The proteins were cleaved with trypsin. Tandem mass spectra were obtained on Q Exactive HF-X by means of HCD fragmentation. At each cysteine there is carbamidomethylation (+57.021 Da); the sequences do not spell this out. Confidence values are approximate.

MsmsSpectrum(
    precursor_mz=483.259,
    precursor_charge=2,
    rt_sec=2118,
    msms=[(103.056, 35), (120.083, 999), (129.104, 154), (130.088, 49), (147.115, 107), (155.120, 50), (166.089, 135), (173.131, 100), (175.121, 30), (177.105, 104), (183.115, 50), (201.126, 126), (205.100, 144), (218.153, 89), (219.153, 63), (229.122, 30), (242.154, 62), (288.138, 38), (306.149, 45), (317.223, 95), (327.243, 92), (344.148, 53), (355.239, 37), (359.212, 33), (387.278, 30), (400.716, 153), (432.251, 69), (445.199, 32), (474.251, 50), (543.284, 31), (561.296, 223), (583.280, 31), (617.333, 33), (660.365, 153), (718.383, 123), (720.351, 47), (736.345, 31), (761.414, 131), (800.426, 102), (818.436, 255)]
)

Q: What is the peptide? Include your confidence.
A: {"FGTVEDVAK": "99%"}

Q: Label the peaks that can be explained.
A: 147.115 y1; 218.153 y2; 317.223 y3; 432.251 y4; 561.296 y5; 660.365 y6; 761.414 y7; 818.436 y8; 205.100 b2; 306.149 b3; 129.104 y1-H2O; 130.088 y1-NH3; 201.126 y2-NH3; 543.284 y5-H2O; 800.426 y8-H2O; 400.716 y8-H2O++; 288.138 b3-H2O; 177.105 a2; 474.251 p-H2O++; 229.122 int VE; 344.148 int VED; 445.199 int TVED; 120.083 immonium F

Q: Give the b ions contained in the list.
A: b2 and b3.